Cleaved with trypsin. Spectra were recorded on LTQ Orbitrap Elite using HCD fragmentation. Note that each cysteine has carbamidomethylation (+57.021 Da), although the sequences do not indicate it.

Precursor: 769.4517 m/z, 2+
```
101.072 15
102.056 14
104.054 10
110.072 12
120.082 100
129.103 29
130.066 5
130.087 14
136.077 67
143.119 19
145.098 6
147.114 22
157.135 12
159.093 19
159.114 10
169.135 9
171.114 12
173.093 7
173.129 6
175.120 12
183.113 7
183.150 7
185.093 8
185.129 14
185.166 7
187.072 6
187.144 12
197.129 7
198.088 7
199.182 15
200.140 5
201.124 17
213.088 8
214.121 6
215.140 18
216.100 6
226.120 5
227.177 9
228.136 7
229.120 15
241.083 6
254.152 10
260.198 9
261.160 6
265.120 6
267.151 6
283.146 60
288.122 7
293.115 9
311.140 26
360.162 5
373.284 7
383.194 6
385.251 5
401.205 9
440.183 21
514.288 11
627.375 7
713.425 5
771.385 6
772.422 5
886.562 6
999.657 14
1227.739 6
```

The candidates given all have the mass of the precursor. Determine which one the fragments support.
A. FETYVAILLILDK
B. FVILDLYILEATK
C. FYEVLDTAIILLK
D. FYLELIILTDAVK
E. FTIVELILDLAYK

Choice C, FYEVLDTAIILLK. A count of matched b and y ions gives 1 for A, 1 for B, 7 for C, 3 for D and 1 for E.

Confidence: 99%
Labelled peaks: 120.082 is imm F; 136.077 is imm Y; 283.146 is a2; 129.103 is y1-18; 311.140 is b2; 147.114 is y1; 440.183 is b3; 201.124 is int(EV-28); 229.120 is int(EV); 199.182 is int(II-28); 185.129 is int(AI); 102.056 is imm E; 999.657 is y9; 130.087 is y1-17; 157.135 is int(AI-28); 227.177 is int(II); 293.115 is int(YE); 260.198 is y2; 401.205 is int(LDTA); 173.093 is int(TA); 373.284 is y3; 288.122 is int(DTA); 886.562 is y8; 145.098 is int(TA-28); 265.120 is int(YE-28)